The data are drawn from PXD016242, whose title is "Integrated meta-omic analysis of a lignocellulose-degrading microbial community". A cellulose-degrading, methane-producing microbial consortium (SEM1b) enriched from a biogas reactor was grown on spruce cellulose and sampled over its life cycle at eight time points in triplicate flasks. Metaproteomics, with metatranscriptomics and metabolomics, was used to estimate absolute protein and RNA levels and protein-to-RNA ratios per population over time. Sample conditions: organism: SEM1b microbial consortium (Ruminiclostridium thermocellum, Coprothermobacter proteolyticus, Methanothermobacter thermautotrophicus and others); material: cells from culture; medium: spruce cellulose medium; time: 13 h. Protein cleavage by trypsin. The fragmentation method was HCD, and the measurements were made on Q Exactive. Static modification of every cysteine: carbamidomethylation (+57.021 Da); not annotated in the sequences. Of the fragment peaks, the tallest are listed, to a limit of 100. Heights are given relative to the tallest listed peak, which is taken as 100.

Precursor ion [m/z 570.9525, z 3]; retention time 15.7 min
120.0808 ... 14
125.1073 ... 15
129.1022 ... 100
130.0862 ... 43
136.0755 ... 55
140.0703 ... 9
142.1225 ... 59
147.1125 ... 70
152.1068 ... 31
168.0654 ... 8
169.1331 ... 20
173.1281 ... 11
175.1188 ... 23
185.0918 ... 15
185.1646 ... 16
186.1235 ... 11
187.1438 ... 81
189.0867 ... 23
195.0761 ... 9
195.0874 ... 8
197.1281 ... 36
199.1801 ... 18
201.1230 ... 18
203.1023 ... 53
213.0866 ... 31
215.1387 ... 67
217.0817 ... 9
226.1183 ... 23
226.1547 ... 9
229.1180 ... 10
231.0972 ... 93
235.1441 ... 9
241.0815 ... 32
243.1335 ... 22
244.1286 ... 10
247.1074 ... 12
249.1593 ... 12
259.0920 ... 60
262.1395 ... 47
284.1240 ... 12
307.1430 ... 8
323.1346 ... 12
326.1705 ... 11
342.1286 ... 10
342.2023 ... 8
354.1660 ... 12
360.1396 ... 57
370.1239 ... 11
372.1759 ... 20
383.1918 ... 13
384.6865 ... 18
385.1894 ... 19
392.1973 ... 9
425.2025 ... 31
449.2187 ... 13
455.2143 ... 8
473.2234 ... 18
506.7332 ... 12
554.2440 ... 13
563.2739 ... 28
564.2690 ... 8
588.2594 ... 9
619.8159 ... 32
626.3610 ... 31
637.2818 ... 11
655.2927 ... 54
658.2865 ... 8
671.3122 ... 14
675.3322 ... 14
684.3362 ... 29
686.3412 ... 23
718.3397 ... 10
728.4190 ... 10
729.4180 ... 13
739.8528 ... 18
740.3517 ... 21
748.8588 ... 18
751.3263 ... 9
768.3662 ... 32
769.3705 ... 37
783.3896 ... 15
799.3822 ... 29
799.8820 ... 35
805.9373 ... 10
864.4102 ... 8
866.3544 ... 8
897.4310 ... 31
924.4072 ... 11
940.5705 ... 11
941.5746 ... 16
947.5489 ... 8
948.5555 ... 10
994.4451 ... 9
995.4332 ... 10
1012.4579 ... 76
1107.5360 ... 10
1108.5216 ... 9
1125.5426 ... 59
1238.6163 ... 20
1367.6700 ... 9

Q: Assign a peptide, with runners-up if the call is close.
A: {"LTEELLDNKTEYDK": "secure"}

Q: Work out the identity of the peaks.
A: y1 147.1125, y2 262.1395, y3 425.2025, y4 554.2440, y5 655.2927, y6 783.3896, y6^2 392.1973, y7 897.4310, y7^2 449.2187, y8 1012.4579, y8^2 506.7332, y9 1125.5426, y9^2 563.2739, y10 1238.6163, y10^2 619.8159, y11 1367.6700, y11^2 684.3362, y12^2 748.8588, y13^2 799.3822, b2 215.1387, b4 473.2234, y1-H2O 129.1022, y1-NH3 130.0862, y2-H2O 244.1286, y5-H2O 637.2818, y6-H2O^2 383.1918, y8-H2O 994.4451, y8-NH3 995.4332, y9-H2O 1107.5360, y9-NH3 1108.5216, y11-H2O^2 675.3322, y12-H2O^2 739.8528, y12-NH3^2 740.3517, b2-H2O 197.1281, b3-H2O 326.1705, b4-H2O 455.2143, a2 187.1438, internal-LD-CO 201.1230, internal-TE-CO 203.1023, internal-TE-H2O 213.0866, internal-LD 229.1180, internal-TE 231.0972, internal-EE-H2O 241.0815, internal-EL 243.1335, internal-EE 259.0920, internal-TEE-H2O 342.1286, internal-LLD 342.2023, internal-EEL-H2O 354.1660, internal-TEE 360.1396, internal-EEL 372.1759, imm(Y) 136.0755, y13^2 iso1 799.8820

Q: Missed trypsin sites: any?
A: Cleavage was missed after K9, for a total of 1.

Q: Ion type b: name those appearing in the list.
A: b2 and b4.